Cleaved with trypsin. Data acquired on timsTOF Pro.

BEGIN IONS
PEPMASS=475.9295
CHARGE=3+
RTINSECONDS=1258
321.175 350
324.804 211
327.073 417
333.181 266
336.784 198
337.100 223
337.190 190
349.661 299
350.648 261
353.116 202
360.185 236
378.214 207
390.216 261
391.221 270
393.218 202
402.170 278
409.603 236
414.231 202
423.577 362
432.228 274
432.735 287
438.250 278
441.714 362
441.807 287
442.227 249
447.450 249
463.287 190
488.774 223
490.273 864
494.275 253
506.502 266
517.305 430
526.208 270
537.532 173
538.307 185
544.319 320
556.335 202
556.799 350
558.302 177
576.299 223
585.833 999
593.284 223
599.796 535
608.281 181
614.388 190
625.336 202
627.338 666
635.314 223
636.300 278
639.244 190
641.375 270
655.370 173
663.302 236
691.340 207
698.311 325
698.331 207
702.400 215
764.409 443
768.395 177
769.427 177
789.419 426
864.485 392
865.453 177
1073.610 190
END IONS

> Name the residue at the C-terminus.
Arginine, symbol R.

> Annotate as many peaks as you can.
393.218: y3 | 490.273: y4 | 627.338: y5 | 764.409: y6 | 432.228: y7^2 | 488.774: y8^2 | 1073.610: y9 | 585.833: y10^2 | 391.221: b8-18^2 | 544.319: internal PPIVH | 641.375: internal PPPIVH

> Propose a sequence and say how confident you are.
SAPPPIVHHPAFR, very strong

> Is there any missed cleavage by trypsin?
None.

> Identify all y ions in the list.
y3, y4, y5, y6, y7, y8, y9 and y10.